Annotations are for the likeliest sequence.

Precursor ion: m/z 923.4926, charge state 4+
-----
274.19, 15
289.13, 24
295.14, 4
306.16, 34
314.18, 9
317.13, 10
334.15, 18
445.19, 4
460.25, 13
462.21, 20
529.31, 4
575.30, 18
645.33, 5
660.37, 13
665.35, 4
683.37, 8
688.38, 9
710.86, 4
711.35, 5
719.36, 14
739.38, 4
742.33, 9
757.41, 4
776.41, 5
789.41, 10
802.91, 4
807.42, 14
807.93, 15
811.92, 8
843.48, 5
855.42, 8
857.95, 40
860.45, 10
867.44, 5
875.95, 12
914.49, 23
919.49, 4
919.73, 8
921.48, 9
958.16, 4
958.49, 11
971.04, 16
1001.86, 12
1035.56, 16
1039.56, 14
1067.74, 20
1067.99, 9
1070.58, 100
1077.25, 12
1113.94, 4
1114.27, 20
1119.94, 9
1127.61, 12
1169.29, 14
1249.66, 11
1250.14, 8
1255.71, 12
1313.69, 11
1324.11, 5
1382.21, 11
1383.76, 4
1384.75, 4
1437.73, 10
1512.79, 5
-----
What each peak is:
  274.19 y2
  306.16 a2
  334.15 b2
  445.19 b3-NH3
  460.25 y4
  462.21 b3
  575.30 b4
  660.37 y6
  683.37 y13-H2O++
  688.38 b5
  710.86 b11-NH3++
  711.35 b11-NH3++ 13C
  719.36 b11++
  789.41 y7
  802.91 b13-NH3++
  807.42 y15++
  807.93 y15++ 13C
  857.95 y16++
  860.45 y8
  867.44 b14-NH3++
  875.95 b14++
  914.49 y17++
  921.48 y25+++
  971.04 y18++
  1001.86 y27+++
  1035.56 y19++
  1039.56 b17++
  1070.58 y10
  1077.25 y29+++
  1119.94 y30+++
  1127.61 y21++
  1255.71 y12
  1383.76 y13
  1437.73 b11
  1512.79 y14
Peptide call: WFQLILQHQNELAELLTTEQGKPLAESLGEVR (very high)
Modifications: none
Chemical formula: C166H264N44O51
Precursor mass error: -0.1 ppm
Backbone bonds with an ion: 20 of 31
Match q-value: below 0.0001
Source protein: Succinate-semialdehyde dehydrogenase (NEMVEDRAFT_v1g162370, A7RT61)
Position in protein: 79-110
Taxon: Nematostella vectensis

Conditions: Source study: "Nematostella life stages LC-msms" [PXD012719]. This one is from Nematostella vectensis. For digestion, trypsin was used. Recorded with HCD fragmentation (instrument: Q Exactive).